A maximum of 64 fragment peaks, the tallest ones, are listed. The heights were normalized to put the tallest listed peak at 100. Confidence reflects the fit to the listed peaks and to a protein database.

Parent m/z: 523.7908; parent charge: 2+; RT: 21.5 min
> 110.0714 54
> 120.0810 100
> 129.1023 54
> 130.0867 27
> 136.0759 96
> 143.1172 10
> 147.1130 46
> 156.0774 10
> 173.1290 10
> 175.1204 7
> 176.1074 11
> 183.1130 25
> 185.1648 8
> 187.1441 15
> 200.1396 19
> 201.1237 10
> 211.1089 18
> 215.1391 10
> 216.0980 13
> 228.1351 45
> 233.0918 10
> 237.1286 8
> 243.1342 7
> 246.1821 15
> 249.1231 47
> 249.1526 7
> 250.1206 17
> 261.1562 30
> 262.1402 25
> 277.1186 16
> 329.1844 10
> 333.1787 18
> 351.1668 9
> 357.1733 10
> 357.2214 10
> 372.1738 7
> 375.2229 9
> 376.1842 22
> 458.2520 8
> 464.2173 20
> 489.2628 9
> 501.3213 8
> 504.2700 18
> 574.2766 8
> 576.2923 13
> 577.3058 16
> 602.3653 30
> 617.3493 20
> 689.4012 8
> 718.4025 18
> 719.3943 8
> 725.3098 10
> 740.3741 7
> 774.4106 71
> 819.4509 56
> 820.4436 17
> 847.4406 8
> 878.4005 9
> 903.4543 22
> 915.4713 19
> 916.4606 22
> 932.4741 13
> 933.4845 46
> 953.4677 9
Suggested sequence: INTTLEEVK [almost certain, 99%]
Molecular formula: C45H79N11O17; Calculated monoisotopic mass: 1045.5655 Da; Intensity explained: 32%; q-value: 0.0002; Neutral mass: 1045.567 Da
Marked peaks:
147.1130: y1
246.1821: y2
375.2229: y3
504.2700: y4
617.3493: y5
718.4025: y6
819.4509: y7
933.4845: y8
228.1351: b2
329.1844: b3
129.1023: y1-H2O
130.0867: y1-NH3
915.4713: y8-H2O
916.4606: y8-NH3
211.1089: b2-NH3
200.1396: a2

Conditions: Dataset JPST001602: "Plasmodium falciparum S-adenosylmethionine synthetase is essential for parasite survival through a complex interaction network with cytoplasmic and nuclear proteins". Recorded for this sample: organism: Plasmodium falciparum; strain: NF54; extract: streptavidin pull-down of biotinylated proteins; method: nanoLC-MS/MS Orbitrap Exploris 480 DDA positive mode. Peptides were produced with trypsin as the protease. Fragmentation method: HCD.